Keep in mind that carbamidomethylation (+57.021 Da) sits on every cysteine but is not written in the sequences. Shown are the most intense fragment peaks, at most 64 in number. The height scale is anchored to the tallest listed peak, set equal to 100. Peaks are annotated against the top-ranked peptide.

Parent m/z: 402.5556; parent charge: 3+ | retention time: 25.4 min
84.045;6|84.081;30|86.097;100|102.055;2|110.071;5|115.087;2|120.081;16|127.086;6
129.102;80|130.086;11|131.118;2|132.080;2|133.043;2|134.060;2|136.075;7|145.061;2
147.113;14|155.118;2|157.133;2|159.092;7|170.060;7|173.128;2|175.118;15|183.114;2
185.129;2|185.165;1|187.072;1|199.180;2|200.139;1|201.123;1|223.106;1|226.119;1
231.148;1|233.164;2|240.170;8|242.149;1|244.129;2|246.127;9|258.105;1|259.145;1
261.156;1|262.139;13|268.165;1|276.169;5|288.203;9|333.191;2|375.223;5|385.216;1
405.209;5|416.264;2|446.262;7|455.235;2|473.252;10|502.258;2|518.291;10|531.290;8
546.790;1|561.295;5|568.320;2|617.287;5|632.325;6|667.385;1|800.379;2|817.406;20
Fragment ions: 84.045 -> Imm-E-H2O | 84.081 -> Imm-K-NH3 | 86.097 -> Imm-L/I | 102.055 -> Imm-E | 120.081 -> Imm-F | 129.102 -> y(1)-H2O | 130.086 -> y(1)-NH3 | 147.113 -> y(1) | 157.133 -> internal AL-CO | 185.129 -> internal AL | 187.072 -> internal GE | 233.164 -> a(2) | 244.129 -> y(2)-H2O | 261.156 -> b(2) | 262.139 -> y(2) | 276.169 -> internal FK | 333.191 -> internal FKG | 375.223 -> y(3) | 446.262 -> y(4) | 473.252 -> y(9)^2 | 546.790 -> y(10)^2 | 632.325 -> y(6) | 800.379 -> y(8)-NH3 | 817.406 -> y(8)
Assignment: IFKGQGEALDK
Certainty: firm, 99%
Modifications: none; Formula: C54H88N14O17; Theoretical neutral mass: 1204.6452 Da; Observed mass: 1204.645 Da; Order not shown by the fragments: G4-Q5, G6-E7

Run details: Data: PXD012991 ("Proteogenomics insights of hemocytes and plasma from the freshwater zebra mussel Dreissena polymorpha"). Organism(s): Dreissena polymorpha. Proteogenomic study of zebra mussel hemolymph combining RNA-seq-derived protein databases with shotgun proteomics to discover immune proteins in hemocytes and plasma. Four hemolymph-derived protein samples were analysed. The digest was prepared with trypsin. Instrument | Q Exactive.